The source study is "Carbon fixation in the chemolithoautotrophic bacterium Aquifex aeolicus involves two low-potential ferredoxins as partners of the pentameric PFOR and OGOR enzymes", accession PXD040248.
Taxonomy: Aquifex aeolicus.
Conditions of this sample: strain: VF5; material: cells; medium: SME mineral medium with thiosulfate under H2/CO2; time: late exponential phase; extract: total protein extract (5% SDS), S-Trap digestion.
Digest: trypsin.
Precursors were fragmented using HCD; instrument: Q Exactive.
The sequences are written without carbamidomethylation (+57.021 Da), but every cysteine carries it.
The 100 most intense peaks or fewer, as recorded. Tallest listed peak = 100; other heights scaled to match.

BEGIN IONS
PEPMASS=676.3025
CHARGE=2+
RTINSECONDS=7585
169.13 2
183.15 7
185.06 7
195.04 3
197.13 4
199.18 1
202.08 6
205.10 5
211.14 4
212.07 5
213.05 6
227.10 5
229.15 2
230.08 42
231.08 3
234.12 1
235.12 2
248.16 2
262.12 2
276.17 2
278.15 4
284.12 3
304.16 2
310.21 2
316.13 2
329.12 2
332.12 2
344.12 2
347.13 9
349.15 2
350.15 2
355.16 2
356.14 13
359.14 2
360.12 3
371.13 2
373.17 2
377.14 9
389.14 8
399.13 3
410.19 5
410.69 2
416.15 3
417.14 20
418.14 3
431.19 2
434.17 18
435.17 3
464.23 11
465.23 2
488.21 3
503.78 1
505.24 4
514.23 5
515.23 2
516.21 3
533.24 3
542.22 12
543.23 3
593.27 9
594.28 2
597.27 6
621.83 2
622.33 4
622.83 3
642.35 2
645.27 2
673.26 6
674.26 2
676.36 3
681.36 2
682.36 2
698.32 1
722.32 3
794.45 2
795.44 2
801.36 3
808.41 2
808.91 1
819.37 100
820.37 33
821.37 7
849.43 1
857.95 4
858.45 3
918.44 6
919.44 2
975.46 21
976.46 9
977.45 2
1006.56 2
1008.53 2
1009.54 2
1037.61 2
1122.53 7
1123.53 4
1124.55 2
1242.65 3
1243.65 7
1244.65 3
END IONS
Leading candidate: DNFGVPEEWMK (very strong, 99%)
Modified residues: none; Chemical formula: C61H86N14O19S; Theoretical neutral mass: 1350.5914 Da; Matched intensity: 74%; Backbone bonds with an ion: 8 of 10; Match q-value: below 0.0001; Residues whose order the peaks leave open: D1-N2, M10-K11
Fragment annotation: 169.13 [int(VP-28)]; 197.13 [int(VP)]; 202.08 [a2]; 205.10 [int(FG)]; 212.07 [b2-18]; 213.05 [b2-17]; 227.10 [int(PE)]; 230.08 [b2]; 231.08 [b2 13C]; 234.12 [int(NF-28)]; 262.12 [int(NF)]; 278.15 [y2]; 304.16 [int(FGV)]; 316.13 [int(EW)]; 349.15 [a3]; 356.14 [int(PEE)]; 359.14 [b3-18]; 360.12 [b3-17]; 377.14 [b3]; 410.19 [y6(2+)]; 410.69 [y6(2+) 13C]; 416.15 [b4-18]; 417.14 [b4-17]; 418.14 [b4-17 13C]; 434.17 [b4]; 435.17 [b4 13C]; 464.23 [y3]; 465.23 [y3 13C]; 505.24 [a5]; 516.21 [b5-17]; 533.24 [b5]; 542.22 [int(PEEW)]; 543.23 [int(PEEW) 13C]; 593.27 [y4]; 594.28 [y4 13C]; 673.26 [int(PEEWM)]; 674.26 [int(PEEWM) 13C]; 722.32 [y5]; 801.36 [y6-18]; 819.37 [y6]; 820.37 [y6 13C]; 821.37 [y6 13C2]; 918.44 [y7]; 919.44 [y7 13C]; 975.46 [y8]; 976.46 [y8 13C]; 1122.53 [y9]; 1123.53 [y9 13C]